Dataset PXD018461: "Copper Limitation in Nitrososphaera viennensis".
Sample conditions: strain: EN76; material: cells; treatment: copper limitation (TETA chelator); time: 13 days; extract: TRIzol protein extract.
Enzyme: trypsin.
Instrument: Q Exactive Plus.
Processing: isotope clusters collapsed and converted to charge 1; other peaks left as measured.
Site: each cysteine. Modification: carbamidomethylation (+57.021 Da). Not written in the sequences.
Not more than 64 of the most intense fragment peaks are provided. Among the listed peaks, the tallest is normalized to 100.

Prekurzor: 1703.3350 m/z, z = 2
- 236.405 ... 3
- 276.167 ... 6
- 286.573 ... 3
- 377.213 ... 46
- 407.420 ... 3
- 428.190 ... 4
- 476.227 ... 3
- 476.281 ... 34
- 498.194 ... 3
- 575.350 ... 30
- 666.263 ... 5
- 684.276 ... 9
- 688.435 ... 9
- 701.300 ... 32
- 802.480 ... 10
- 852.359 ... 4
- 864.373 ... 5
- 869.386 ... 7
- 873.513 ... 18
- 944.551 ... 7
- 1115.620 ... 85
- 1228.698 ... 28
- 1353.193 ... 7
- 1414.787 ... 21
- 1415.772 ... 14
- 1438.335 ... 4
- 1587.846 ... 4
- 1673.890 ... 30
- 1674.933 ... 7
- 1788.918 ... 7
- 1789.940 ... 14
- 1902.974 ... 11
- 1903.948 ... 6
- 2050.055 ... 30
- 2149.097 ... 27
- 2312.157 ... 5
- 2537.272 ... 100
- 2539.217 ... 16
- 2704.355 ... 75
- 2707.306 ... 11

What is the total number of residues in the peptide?
31 residues in total.

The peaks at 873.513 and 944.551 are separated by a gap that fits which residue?
The step is 71.038; alanine (A) has residue mass 71.037 and matches it.

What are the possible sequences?
SWQNNAPAPQYVFNDSTAWIGNAANLVVTTR - 0.99

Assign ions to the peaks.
{"y2": 276.167, "y3": 377.213, "internal QNNA": 428.190, "y4": 476.281, "y5": 575.350, "b6-NH3": 684.276, "y6": 688.435, "b6": 701.300, "y7": 802.480, "b8-NH3": 852.359, "b8": 869.386, "y8": 873.513, "y9": 944.551, "y11": 1115.620, "y12": 1228.698, "y25++": 1353.193, "y13": 1414.787, "y16": 1673.890, "y17": 1788.918, "y18": 1902.974, "y19": 2050.055, "y20": 2149.097, "y21": 2312.157, "y23": 2537.272}

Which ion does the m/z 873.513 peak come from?
That's y8 at m/z 873.513, in other words the last 8 residues (ANLVVTTR), charge 1+.

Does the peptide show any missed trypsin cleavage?
Zero.

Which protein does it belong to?
Uncharacterized protein (NVIE_020100, A0A060HRW2), residues 24 to 54.